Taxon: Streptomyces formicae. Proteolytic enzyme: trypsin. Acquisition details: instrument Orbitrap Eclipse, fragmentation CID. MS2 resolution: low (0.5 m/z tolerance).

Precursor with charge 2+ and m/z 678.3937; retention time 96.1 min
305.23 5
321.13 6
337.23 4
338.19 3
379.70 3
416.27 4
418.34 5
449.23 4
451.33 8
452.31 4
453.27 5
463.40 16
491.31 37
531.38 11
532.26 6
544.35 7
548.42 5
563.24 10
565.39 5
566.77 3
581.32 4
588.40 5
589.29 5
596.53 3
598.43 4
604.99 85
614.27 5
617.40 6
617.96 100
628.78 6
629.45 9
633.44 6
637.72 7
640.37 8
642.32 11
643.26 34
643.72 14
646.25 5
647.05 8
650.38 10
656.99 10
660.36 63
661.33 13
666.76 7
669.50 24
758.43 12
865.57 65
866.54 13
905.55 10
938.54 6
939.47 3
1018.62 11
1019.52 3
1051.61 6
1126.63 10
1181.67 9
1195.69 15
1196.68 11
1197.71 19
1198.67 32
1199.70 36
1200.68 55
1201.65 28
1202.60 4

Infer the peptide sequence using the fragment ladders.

The uncharged mass of the precursor at m/z 678.3937 (2+) is 1354.773 Da.

y series, read from the C-terminus, beginning at water plus a proton (19.018):
y(n) 451.33: +432.31 = a gap consistent with K(+304.21)
y(n) 598.43: +147.10 = F
y(n) 865.57: +267.14 = a gap of unknown composition
From the end of the y ladder to the whole peptide (MH+): 490.21 = W with the terminal +304.21

Starting from a proton (1.007), the b series reads from the N-terminus:
b1 491.31: +490.30 = W with the terminal +304.21
b2 588.40: +97.09 = P
b4 758.43: +170.03 = perhaps A + V, or G + L/I (order unknown)
b5 905.55: +147.12 = F
b6 1018.62: +113.07 = L/I
b7 1181.67: +163.05 = Y
Going from the last b ion to the whole peptide (MH+ minus water): 156.10 = R

What the steps support is [TMTpro]-WP(170.03 Da)FLYR; they leave the rest open. L = Leu or Ile.

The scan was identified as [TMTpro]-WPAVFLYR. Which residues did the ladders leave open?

AV accounts for the 170.03 gap (calc. 170.106).
Its calculated mass is 1354.772 Da, and the precursor gives 1354.773.

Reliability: 99%
Fragment assignments: 321.13 = y2-NH3, 451.33 = y3, 463.40 = a1, 491.31 = b1, 581.32 = y4-NH3, 588.40 = b2, 598.43 = y4, 669.50 = prec-H2O^2, 758.43 = b4, 865.57 = y7, 866.54 = y7+i, 905.55 = b5, 1018.62 = b6, 1019.52 = b6+i, 1181.67 = b7